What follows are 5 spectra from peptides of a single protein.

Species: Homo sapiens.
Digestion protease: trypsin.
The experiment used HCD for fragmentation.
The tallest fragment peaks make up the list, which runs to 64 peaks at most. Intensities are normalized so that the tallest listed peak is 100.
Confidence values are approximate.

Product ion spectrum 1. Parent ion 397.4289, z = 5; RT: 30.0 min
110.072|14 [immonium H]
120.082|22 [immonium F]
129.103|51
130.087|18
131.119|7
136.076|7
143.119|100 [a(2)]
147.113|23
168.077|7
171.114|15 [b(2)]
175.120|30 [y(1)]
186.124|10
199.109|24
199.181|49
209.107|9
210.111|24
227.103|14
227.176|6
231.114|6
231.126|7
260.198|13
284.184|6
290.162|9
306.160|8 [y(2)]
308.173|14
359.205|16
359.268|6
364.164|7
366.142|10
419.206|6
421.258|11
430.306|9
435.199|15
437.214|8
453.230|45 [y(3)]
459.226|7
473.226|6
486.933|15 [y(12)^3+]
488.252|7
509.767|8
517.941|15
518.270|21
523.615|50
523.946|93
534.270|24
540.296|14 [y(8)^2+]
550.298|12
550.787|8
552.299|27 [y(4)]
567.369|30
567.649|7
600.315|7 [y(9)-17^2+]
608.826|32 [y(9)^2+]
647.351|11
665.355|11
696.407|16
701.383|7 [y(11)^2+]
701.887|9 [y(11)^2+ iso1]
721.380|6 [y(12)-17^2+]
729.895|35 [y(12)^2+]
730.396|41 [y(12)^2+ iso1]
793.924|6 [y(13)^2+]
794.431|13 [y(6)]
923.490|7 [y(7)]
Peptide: GIIIQGGKHRENKVFMR
Estimated confidence: 99%

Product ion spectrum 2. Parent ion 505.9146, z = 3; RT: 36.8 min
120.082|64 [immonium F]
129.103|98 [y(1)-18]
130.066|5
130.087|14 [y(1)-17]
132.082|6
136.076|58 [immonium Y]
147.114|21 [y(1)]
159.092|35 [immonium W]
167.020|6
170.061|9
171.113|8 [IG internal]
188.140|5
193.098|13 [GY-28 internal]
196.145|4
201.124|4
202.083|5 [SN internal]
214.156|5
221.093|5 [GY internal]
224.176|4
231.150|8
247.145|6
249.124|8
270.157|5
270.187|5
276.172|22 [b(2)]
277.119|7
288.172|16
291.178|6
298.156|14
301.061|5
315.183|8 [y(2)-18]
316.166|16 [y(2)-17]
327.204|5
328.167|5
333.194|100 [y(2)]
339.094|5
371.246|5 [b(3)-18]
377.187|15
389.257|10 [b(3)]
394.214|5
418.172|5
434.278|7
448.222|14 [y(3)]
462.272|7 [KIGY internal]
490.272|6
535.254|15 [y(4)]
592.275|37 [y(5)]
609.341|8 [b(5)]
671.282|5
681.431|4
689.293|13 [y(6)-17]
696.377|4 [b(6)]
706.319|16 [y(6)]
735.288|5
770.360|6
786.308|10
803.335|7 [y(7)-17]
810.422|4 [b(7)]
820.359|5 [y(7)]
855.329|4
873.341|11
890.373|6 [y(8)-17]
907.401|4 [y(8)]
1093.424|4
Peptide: FKIGYSNNGSDWK
Estimated confidence: 99%

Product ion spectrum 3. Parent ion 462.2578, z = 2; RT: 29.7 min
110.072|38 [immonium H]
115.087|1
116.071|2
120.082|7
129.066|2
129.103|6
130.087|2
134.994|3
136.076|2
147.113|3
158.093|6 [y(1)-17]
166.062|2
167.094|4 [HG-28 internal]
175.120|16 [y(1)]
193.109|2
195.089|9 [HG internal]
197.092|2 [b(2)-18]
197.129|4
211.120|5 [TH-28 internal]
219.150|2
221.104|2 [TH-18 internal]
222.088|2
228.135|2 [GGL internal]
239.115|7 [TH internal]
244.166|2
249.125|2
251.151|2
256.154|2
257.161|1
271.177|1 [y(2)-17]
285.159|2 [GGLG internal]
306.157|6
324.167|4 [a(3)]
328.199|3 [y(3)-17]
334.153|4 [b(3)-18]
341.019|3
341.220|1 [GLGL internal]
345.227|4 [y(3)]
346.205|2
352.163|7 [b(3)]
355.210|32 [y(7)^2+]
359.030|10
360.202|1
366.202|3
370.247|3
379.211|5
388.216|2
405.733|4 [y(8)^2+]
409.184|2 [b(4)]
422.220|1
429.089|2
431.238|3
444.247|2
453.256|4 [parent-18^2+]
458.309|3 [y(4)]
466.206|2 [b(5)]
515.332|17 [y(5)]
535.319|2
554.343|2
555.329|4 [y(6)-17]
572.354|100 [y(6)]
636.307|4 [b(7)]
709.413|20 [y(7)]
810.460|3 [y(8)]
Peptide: [Acetyl]-ATHGGLGLR
Estimated confidence: 99%

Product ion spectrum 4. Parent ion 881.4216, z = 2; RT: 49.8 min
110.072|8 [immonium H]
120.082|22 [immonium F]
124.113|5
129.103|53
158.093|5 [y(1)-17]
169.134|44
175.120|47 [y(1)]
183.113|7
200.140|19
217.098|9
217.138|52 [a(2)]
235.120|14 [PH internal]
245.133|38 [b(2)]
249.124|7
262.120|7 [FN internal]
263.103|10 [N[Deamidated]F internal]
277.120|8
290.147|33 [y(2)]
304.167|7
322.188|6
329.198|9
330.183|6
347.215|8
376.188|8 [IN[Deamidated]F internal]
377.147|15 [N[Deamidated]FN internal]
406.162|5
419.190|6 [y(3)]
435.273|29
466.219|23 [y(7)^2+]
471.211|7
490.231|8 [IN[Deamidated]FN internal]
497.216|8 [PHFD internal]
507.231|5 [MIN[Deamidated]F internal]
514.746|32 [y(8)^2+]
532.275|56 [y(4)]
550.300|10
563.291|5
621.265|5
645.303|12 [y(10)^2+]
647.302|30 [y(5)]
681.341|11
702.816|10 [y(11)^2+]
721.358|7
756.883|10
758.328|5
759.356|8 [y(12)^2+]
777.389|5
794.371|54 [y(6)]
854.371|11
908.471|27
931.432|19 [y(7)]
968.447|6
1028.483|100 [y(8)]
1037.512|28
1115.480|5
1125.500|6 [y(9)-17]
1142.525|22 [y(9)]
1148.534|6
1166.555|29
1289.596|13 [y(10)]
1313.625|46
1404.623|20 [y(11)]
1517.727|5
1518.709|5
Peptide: IMIN[Deamidated]FNPHFDLEDR
Estimated confidence: 99%

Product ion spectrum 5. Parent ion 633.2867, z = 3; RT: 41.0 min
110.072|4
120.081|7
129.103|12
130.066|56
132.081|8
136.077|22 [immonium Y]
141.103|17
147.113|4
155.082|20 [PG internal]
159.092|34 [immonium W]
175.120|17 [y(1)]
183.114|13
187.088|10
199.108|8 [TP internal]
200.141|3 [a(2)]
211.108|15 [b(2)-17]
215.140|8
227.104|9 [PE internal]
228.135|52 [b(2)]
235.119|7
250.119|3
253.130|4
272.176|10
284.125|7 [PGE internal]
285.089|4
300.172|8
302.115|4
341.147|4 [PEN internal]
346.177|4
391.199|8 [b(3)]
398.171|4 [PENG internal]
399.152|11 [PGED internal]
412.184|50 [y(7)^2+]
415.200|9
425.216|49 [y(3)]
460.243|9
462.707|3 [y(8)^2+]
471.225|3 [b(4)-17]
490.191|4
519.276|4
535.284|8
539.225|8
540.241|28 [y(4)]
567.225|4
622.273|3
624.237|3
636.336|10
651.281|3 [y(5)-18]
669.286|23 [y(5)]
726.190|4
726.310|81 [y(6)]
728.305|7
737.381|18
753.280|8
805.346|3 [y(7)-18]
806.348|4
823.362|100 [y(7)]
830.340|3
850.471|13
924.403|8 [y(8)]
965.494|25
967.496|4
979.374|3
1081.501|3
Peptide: LNYPENGWTPGEDSYR
Estimated confidence: 99%

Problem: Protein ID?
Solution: Neuropilin-1 (NRP1, O14786).

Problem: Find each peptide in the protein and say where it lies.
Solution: IMINFNPHFDLEDR (67-80), LNYPENGWTPGEDSYR (308-323), GIIIQGGKHRENKVFMR (497-513), FKIGYSNNGSDWK (515-527), ATHGGLGLR (569-577).

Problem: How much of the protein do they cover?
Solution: Sequence coverage is 7% (69 of 923 residues).